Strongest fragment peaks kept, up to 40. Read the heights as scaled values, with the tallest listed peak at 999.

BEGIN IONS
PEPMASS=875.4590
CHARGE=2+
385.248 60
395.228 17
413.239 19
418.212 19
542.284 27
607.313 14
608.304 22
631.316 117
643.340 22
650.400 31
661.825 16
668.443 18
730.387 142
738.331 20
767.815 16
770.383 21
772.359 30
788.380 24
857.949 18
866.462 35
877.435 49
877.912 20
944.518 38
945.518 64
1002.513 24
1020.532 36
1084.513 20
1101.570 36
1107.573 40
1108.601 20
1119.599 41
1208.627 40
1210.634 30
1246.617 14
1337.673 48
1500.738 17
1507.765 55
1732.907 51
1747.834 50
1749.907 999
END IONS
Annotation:
a4	385.248
b4-H2O	395.228
b4	413.239
y3	418.212
b5	542.284
y5	631.316
b6	643.340
y6	730.387
b7-H2O	788.380
parent-H2O^2	866.462
y7	944.518
b8-H2O	1002.513
b8	1020.532
b9-H2O	1101.570
y8	1107.573
b9	1119.599
y9	1208.627
y10	1337.673
y12	1507.765
parent	1749.907
First choice: ELGIETYK(+86.04)VNVNER (strong, 90%)
Modified residues: hydroxyisobutyrylation on K8
Elemental formula: C76H124N20O27
Precursor mass error: +5.1 ppm
Explained intensity: 77%
Bonds covered: 8 of 13
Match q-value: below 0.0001
Protein match: Amine oxidase [flavin-containing] A (Maoa, Q64133)
Protein positions: 83-96

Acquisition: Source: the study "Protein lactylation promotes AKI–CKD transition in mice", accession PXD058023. The sample was obtained from Mus musculus. Conditions of this sample: material: kidney. The peptides come from proteins digested with trypsin. Spectra were acquired on timsTOF Pro. Fragment m/z values are singly charged equivalents where a charge could be assigned, and as recorded otherwise.